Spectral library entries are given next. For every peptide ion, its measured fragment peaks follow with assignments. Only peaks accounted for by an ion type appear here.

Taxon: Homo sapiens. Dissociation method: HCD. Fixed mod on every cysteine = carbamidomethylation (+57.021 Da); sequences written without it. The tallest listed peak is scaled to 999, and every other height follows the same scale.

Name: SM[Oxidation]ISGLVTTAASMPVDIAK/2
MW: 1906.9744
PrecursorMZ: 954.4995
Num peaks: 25
147.1133 333 y1
197.1287 130 PV internal
201.1240 307 y2-NH3
218.1506 141 y2
235.0750 765 b2
258.1444 163 ISG internal
312.1561 266 PVD internal
348.1584 314 b3
425.2405 132 PVDI internal
435.1909 126 b4
446.2607 179 y4
474.2001 239 b5-H2O
492.2132 204 b5
577.3024 235 a6
587.2879 207 b6-H2O
605.3000 208 b6
642.3843 999 y6
704.3603 136 b7
773.4316 178 y7
860.4577 257 y8
931.4929 440 y9
1002.5292 356 y10
1103.5784 270 y11
1204.6290 754 y12
1303.6945 409 y13
Confidence: confident, 99%

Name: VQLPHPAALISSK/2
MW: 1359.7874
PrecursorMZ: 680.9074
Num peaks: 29
110.0723 60 H immonium
129.1033 52 y1-H2O
130.0873 34 y1-NH3
147.1140 114 y1
207.1260 101 PH-CO internal
211.1095 139 b2-NH3
228.1362 999 b2
234.1470 48 y2
235.1211 380 PH internal
240.1349 39 PAA internal
321.1793 161 y3
341.2208 187 b3
353.2206 105 PAAL internal
393.7429 38 y8(2+)
434.2652 38 y4
462.2732 161 y9(2+)
510.8018 286 y10(2+)
547.3470 50 y5
567.3414 140 y11(2+)
587.3356 107 PHPAAL internal
618.3928 43 y6
622.3734 39 y12-H2O(2+)
786.4774 999 y8
905.5297 43 y9-H2O
923.5422 104 y9
927.5530 123 b9
1020.5927 823 y10
1040.6442 47 b10
1133.6741 171 y11
Confidence: confident, 99%